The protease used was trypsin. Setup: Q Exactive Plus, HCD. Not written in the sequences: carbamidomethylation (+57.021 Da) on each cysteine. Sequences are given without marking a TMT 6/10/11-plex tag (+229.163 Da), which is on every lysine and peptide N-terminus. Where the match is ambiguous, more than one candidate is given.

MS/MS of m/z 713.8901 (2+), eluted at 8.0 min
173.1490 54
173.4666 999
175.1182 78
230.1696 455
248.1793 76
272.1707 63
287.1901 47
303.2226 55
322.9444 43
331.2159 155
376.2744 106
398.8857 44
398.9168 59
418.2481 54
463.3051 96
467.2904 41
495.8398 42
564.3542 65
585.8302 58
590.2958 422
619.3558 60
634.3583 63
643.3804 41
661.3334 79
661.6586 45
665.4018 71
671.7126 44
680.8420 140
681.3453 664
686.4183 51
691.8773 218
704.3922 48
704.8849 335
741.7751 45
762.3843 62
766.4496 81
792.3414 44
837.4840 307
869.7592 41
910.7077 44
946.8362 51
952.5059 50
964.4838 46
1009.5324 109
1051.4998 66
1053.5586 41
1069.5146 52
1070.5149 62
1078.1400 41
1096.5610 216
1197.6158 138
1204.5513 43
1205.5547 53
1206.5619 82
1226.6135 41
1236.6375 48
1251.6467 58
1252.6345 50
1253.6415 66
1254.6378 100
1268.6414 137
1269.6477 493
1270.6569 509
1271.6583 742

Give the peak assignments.
376.2744 = y1, 463.3051 = y2, 564.3542 = y3, 665.4018 = y4, 766.4496 = y5, 837.4840 = y6, 952.5059 = y7, 1009.5324 = y8, 1096.5610 = y9, 331.2159 = b1, 418.2481 = b2, 590.2958 = b4, 661.3334 = b5, 762.3843 = b6, 964.4838 = b8, 1051.4998 = b9, 303.2226 = a1, 704.8849 = parent-18^2+, 230.1696 = intact tag

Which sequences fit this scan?
TSGDATTTSK
Conf.: 99%
Next best: none close

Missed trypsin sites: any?
No missed cleavages.

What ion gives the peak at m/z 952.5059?
Peak at m/z 952.5059, assigned y7: the last 7 residues (DATTTSK), charge 1+.

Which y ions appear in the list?
y1, y2, y3, y4, y5, y6, y7, y8 and y9.

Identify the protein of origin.
Putative universal stress protein (CTHT_0026910, G0S6U5, Chaetomium thermophilum), residues 352 to 361.